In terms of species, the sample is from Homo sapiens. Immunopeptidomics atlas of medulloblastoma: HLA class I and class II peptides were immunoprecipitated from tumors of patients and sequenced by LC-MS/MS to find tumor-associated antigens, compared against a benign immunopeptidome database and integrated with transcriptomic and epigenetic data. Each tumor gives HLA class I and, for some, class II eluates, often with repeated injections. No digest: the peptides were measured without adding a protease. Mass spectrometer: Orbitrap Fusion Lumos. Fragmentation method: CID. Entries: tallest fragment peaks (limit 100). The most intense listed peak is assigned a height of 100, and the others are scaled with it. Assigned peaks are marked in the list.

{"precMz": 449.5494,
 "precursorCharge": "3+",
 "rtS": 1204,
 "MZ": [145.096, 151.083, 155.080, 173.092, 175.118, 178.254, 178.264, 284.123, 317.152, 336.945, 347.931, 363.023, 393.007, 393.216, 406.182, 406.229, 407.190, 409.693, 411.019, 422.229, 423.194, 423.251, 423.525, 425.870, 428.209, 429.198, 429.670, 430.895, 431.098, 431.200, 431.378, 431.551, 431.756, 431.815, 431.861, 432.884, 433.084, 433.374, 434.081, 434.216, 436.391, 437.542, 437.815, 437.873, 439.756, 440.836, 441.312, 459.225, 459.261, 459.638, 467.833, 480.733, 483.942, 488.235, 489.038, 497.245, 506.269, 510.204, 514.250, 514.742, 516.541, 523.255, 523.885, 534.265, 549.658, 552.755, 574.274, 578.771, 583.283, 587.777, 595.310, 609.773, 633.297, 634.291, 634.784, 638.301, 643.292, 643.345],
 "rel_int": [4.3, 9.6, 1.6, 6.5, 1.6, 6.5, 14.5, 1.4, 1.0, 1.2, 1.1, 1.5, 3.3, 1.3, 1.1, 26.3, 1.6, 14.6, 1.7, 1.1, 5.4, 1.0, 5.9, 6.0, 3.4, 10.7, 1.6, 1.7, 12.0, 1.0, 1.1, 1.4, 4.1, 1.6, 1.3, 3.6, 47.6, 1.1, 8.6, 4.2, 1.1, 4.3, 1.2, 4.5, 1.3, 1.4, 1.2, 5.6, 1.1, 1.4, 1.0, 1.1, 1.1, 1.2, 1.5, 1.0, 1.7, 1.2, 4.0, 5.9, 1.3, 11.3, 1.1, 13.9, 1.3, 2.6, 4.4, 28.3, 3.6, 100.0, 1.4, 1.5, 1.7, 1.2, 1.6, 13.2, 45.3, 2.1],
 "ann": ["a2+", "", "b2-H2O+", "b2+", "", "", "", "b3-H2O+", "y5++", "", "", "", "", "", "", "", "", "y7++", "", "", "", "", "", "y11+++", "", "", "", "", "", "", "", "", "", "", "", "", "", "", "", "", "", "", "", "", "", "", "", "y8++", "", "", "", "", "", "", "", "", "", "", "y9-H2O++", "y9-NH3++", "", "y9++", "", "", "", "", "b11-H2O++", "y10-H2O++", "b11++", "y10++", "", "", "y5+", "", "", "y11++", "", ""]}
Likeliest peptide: ATEQVGQHKDAY
Certainty: near certain
Modified residues: none | Monoisotopic mass: 1345.6262 Da | Mass error: +0.1 ppm | Explained intensity: 42% | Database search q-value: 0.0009 | Organism: Homo sapiens | Precursor neutral mass: 1345.626 Da | Stretches of unproven order: G6-Q7, H8-A11